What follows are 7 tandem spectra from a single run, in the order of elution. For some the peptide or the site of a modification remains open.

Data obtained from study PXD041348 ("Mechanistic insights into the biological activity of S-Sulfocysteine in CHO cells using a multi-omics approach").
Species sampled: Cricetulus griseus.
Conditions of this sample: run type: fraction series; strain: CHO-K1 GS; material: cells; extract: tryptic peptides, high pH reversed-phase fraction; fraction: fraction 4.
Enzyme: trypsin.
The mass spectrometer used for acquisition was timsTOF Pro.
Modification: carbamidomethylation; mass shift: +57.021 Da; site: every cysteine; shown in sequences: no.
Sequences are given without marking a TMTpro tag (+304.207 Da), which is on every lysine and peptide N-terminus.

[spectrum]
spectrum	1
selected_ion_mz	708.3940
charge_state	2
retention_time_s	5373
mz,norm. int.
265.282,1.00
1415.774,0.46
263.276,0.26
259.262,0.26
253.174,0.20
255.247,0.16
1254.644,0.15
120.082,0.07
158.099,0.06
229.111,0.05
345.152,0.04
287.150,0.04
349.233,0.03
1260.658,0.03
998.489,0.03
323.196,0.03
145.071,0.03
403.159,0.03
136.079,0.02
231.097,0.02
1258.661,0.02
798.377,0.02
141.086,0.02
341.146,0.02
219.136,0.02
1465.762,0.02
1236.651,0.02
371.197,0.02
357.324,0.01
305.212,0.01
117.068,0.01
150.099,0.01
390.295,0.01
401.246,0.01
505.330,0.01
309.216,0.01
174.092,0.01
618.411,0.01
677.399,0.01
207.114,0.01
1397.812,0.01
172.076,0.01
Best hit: ISISTSGGSFR
Reliability: 90%
Ions assigned: [(798.377, "y_8"), (998.489, "y_10"), (505.330, "b_2"), (618.411, "b_3"), (1415.774, "prec"), (120.082, "F immonium"), (305.212, "whole tag")]

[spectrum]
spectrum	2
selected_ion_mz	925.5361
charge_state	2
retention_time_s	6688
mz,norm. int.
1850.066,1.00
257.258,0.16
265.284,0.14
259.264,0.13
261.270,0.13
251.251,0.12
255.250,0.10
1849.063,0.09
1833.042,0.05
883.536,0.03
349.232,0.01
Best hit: STFVLDEFKR
Reliability: 60%
Ions assigned: [(883.536, "y_4"), (1850.066, "prec")]

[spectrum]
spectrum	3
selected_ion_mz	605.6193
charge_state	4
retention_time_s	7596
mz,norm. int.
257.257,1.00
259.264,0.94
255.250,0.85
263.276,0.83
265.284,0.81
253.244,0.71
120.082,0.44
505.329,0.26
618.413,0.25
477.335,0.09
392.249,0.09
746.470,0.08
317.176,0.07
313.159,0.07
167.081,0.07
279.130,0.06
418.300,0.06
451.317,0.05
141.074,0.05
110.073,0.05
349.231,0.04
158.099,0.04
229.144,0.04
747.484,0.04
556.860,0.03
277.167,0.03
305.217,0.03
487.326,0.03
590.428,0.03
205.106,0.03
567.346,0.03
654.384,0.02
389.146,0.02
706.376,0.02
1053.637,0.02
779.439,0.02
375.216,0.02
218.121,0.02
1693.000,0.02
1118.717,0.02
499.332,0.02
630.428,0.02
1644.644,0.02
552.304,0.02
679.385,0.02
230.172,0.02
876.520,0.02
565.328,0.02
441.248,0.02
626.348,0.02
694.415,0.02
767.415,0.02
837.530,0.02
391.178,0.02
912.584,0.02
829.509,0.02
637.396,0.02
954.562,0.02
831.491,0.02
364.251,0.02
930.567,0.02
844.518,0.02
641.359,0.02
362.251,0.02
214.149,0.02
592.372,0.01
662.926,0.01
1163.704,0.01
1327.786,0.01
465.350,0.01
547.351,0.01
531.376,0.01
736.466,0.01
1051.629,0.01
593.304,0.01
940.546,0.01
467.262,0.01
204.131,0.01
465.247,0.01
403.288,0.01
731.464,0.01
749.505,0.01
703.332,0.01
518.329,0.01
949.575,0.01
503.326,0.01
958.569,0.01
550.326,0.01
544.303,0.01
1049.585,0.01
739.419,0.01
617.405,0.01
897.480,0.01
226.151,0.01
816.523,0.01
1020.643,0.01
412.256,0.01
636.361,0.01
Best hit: SLLQTTFLVDNKK
Reliability: 99%
Ions assigned: [(451.317, "y_1"), (499.332, "y_3²⁺"), (556.860, "y_4²⁺"), (662.926, "y_6²⁺"), (736.466, "y_7²⁺"), (392.249, "b_1"), (505.329, "b_2"), (618.413, "b_3"), (746.470, "b_4"), (949.575, "y_11-NH3²⁺"), (487.326, "b_2-H2O"), (829.509, "b_5-H2O"), (930.567, "b_6-H2O"), (364.251, "a_1"), (477.335, "a_2"), (590.428, "a_3"), (120.082, "F immonium")]

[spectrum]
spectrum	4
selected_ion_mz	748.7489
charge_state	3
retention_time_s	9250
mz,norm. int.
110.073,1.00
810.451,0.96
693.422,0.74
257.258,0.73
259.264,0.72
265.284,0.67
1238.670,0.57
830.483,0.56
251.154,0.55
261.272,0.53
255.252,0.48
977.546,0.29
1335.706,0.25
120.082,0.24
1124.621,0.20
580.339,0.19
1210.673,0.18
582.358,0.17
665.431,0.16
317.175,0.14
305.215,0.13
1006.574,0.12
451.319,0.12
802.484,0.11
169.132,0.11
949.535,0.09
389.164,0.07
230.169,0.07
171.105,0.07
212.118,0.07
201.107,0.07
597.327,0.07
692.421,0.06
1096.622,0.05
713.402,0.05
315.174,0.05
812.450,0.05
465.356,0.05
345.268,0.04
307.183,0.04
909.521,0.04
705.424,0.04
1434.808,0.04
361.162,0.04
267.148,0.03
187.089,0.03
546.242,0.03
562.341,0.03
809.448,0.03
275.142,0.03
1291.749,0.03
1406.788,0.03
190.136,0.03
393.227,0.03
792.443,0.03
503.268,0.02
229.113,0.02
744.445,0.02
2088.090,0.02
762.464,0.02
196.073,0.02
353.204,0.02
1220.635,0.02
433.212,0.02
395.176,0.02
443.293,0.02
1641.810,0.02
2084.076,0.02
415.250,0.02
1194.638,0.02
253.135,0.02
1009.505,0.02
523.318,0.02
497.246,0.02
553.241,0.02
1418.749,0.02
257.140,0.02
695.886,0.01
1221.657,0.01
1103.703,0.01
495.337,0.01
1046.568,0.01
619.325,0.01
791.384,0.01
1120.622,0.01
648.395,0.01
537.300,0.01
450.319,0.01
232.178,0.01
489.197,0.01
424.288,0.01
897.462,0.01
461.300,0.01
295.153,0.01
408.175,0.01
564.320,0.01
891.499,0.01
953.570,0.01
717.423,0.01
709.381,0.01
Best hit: FAGLHFFNPVPMMK
Reliability: 99%
Ions assigned: [(451.319, "y_1"), (582.358, "y_2"), (713.402, "y_3"), (810.451, "y_4"), (909.521, "y_5"), (1006.574, "y_6"), (1120.622, "y_7"), (523.318, "b_2"), (580.339, "b_3"), (693.422, "b_4"), (830.483, "b_5"), (977.546, "b_6"), (1124.621, "b_7"), (1238.670, "b_8"), (1335.706, "b_9"), (897.462, "b_13²⁺"), (792.443, "y_4-H2O"), (1220.635, "b_8-H2O"), (709.381, "b_10-NH3²⁺"), (424.288, "a_1"), (665.431, "a_4"), (802.484, "a_5"), (1096.622, "a_7"), (1210.673, "a_8"), (546.242, "HFFN internal"), (110.073, "H immonium"), (120.082, "F immonium"), (305.215, "whole tag")]

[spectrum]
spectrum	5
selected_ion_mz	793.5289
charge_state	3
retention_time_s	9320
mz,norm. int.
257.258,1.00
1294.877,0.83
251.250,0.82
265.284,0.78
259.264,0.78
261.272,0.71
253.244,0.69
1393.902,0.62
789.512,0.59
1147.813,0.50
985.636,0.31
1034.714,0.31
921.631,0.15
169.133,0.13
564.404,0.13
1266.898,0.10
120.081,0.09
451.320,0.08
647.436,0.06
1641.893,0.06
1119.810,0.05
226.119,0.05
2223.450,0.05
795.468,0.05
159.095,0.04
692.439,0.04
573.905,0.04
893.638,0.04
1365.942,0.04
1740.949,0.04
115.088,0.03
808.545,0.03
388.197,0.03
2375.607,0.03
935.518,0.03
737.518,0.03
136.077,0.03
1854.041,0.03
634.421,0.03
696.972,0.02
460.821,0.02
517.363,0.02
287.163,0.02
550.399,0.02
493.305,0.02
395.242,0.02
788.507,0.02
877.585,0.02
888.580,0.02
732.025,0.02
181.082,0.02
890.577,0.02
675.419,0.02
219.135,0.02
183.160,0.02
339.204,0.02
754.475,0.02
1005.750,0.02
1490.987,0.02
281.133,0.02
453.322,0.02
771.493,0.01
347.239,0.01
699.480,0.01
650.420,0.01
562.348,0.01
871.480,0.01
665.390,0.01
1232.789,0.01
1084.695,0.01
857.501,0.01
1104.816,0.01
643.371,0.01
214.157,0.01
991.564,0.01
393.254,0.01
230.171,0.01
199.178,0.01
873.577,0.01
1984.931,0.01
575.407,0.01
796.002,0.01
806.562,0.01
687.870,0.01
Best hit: KAIIIFVPVPQLK
Reliability: 99%
Ions assigned: [(451.320, "y_1"), (564.404, "y_2"), (789.512, "y_4"), (888.580, "y_5"), (985.636, "y_6"), (1084.695, "y_7"), (737.518, "b_1"), (808.545, "b_2"), (921.631, "b_3"), (1034.714, "b_4"), (1147.813, "b_5"), (1294.877, "b_6"), (1490.987, "b_8"), (893.638, "a_3"), (1119.810, "a_5"), (339.204, "PQL internal"), (120.081, "F immonium")]

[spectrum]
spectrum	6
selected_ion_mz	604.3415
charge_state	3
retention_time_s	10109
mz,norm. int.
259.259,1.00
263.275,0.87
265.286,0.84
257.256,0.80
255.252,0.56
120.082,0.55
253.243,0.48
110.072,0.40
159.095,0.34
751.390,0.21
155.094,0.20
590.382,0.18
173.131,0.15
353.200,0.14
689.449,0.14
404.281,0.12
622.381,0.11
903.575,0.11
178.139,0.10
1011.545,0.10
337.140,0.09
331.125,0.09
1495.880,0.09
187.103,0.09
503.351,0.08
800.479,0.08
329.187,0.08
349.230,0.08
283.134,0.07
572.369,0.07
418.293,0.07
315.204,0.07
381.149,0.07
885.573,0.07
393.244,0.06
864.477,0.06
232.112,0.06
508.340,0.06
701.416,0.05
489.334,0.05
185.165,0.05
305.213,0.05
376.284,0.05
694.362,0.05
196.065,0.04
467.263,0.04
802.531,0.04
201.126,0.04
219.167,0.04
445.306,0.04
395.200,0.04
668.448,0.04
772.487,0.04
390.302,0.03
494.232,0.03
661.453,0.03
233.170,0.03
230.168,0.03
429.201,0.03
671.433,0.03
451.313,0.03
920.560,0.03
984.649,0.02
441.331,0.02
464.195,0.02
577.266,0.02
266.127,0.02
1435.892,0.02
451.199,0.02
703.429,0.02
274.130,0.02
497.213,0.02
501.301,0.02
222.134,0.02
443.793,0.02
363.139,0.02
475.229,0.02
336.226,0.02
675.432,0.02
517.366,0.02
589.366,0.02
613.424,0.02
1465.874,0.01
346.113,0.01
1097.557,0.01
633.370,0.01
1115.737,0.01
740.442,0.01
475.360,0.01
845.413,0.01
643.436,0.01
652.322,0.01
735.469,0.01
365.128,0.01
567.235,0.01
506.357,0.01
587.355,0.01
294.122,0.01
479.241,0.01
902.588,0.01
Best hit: LADPVFIGFCVLR
Reliability: 90%
Ions assigned: [(694.362, "y_5"), (751.390, "y_6"), (864.477, "y_7"), (1011.545, "y_8"), (418.293, "b_1"), (489.334, "b_2"), (701.416, "b_4"), (800.479, "b_5"), (390.302, "a_1"), (772.487, "a_5"), (120.082, "F immonium"), (305.213, "whole tag")]

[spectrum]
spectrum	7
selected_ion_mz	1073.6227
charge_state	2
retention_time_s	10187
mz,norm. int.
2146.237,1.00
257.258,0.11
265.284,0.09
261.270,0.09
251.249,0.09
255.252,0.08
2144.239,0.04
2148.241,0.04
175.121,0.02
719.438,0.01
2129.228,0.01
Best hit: LGMIAGGTGITPMLQLIR
Reliability: 60%
Ions assigned: [(175.121, "y_1"), (719.438, "b_4"), (2146.237, "prec")]